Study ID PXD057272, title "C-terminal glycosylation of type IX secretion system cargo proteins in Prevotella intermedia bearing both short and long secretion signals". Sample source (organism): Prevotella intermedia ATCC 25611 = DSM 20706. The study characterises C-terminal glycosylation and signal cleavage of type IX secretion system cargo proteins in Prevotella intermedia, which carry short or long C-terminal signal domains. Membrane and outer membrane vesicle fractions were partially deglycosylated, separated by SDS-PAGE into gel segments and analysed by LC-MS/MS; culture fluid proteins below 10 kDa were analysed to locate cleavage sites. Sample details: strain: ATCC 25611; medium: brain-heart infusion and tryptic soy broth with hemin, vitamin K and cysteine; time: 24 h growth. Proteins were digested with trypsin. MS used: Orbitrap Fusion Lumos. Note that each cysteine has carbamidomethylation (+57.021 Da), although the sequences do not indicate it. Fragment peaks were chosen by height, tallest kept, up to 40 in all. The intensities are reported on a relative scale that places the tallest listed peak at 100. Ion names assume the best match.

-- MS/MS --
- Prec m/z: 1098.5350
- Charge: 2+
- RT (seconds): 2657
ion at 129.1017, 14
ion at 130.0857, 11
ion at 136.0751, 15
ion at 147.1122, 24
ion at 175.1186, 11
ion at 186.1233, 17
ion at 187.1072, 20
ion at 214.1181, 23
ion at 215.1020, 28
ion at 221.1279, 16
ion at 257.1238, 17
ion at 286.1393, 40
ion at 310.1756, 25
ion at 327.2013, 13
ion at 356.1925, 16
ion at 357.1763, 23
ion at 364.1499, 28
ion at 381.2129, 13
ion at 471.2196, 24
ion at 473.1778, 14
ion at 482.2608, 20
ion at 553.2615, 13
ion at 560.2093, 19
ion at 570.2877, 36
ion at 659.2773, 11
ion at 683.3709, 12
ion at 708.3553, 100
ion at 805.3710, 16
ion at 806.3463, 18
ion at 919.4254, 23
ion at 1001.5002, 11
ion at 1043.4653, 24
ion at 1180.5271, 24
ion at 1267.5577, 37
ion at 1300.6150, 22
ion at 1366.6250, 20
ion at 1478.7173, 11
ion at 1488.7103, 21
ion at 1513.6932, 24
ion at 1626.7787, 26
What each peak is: {"129.1017": "y1-H2O", "130.0857": "y1-NH3", "136.0751": "Y immonium", "147.1122": "y1", "186.1233": "int NV-CO", "187.1072": "a2", "214.1181": "int NV", "215.1020": "b2", "257.1238": "int AAN", "286.1393": "b3", "310.1756": "y2", "327.2013": "int NVL", "356.1925": "int VAAN", "357.1763": "b4", "381.2129": "y3", "471.2196": "b5", "473.1778": "int HGYD", "482.2608": "y4", "553.2615": "b6-NH3", "570.2877": "b6", "683.3709": "b7", "708.3553": "y6", "805.3710": "y7-H2O", "1043.4653": "y9", "1180.5271": "y10", "1267.5577": "y11", "1366.6250": "y12", "1488.7103": "b14", "1513.6932": "y13", "1626.7787": "y14"}
Leading candidate: DVAANVLFVSHGYDPETAYK
Match confidence: 99%
Chemical formula: C100H146N24O32
Mass error: +0.9 ppm
Intensity explained: 81%
Cleavages seen: 15 of 19